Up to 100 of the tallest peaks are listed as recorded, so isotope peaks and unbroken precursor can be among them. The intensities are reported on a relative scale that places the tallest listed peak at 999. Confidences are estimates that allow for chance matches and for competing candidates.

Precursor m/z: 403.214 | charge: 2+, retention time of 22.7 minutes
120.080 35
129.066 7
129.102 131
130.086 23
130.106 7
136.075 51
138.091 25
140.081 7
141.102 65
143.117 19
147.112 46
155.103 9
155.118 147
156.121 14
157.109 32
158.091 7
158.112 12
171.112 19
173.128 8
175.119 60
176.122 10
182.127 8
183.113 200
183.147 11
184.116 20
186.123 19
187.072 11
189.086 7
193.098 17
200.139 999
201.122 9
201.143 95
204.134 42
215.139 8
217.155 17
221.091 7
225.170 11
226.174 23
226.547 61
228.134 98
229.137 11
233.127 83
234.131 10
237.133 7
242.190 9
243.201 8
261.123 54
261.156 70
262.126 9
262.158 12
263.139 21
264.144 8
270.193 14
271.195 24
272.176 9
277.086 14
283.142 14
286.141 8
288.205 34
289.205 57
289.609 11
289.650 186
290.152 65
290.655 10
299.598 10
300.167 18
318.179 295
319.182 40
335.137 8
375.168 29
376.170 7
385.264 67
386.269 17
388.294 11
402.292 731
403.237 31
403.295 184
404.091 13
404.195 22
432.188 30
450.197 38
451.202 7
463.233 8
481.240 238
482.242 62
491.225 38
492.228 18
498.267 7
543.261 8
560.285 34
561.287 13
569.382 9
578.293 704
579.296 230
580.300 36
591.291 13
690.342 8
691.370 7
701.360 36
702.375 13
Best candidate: NLPYGGGK, high
Modifications: none
Molecular formula: C36H56N10O11
Monoisotopic mass: 804.4130 Da
Explained intensity: 60%
Neutral mass: 804.413 Da
Peptide ends: one end was not made by the enzyme
Fragment assignments: y1-H2O at 129.102, y1-NH3 at 130.086, y1-H2O M+1 at 130.106, immonium Y at 136.075, y1 at 147.112, y2-H2O at 186.123, int(YG-CO) at 193.098, a2 at 200.139, a2 M+1 at 201.143, y2 at 204.134, int(YG) at 221.091, b2 at 228.134, b2 M+1 at 229.137, int(PY-CO) at 233.127, int(PY-CO) M+1 at 234.131, int(PY) at 261.123, y3 at 261.156, int(PY) M+1 at 262.126, y3 M+1 at 262.158, y6++ at 289.650, y6++ M+1 at 290.152, y6++ M+2 at 290.655, y4-H2O at 300.167, y4 at 318.179, y4 M+1 at 319.182, int(YGGG) at 335.137, int(PYGG) at 375.168, int(PYGG) M+1 at 376.170, int(PYGGG) at 432.188, y5 at 481.240, y5 M+1 at 482.242, y6 at 578.293, y6 M+1 at 579.296, y6 M+2 at 580.300

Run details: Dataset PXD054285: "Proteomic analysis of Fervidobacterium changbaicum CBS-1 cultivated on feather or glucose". Organism of origin: Fervidobacterium changbaicum. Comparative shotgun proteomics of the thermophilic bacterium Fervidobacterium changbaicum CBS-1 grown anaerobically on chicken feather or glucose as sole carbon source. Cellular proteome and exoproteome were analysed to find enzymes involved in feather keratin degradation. Experimental condition: strain: CBS-1; genome: CP026721. The digesting enzyme was trypsin. For these measurements the instrument was Orbitrap Exploris 480.